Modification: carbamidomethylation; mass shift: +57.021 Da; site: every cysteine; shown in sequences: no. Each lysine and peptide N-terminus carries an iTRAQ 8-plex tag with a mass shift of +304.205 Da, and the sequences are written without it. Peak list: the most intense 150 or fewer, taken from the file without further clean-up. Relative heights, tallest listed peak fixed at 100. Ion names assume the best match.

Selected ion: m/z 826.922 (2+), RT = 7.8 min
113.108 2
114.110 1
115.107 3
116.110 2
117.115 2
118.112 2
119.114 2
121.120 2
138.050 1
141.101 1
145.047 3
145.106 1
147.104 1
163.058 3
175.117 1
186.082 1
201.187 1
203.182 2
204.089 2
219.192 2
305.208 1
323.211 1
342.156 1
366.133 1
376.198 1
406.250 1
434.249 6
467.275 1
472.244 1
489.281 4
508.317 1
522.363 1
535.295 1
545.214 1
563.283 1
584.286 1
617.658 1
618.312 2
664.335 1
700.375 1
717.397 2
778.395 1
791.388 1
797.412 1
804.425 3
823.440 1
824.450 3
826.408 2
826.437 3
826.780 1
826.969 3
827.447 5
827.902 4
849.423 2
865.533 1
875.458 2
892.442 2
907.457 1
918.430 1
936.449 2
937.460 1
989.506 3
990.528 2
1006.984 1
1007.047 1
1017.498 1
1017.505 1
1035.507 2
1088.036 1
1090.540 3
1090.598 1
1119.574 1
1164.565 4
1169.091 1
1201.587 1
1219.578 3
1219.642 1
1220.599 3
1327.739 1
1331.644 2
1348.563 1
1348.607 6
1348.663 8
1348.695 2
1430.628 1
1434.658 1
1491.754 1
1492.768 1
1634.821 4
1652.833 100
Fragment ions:
175.117 → y_1
376.198 → y_3
489.281 → y_4
618.312 → y_5
717.397 → y_6
804.425 → y_7
875.458 → y_8
989.506 → y_9
1090.540 → y_10
1219.578 → y_11
434.249 → b_1
664.335 → b_3
778.395 → b_4
849.423 → b_5
936.449 → b_6
1035.507 → b_7
1164.565 → b_8
472.244 → y_4-NH3
1201.587 → y_11-H2O
918.430 → b_6-H2O
1017.505 → b_7-H2O
535.295 → a_2
1652.833 → precursor
113.108 → reporter
114.110 → reporter
115.107 → reporter
116.110 → reporter
117.115 → reporter
118.112 → reporter
119.114 → reporter
121.120 → reporter
937.460 → b_6 M+1
Ranked matches:
1. EETNASVELNSR (prob. 0.99)
Molecular formula: C60[13C]7H113N20[15N]O27
Calculated mass: 1651.8320 Da
Bonds covered: 10 of 11
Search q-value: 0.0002
Order not shown by the fragments: N10-S11

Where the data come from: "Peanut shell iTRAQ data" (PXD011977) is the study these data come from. Organism: Arachis hypogaea. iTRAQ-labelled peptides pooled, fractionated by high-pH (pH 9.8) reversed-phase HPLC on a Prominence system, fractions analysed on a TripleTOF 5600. Experimental condition: run type: fraction series; material: shell; extract: high-pH reversed-phase peptide fraction; itraq channels: mixed treatment conditions. The proteins had been digested by trypsin. The measurements were made on TripleTOF 5600.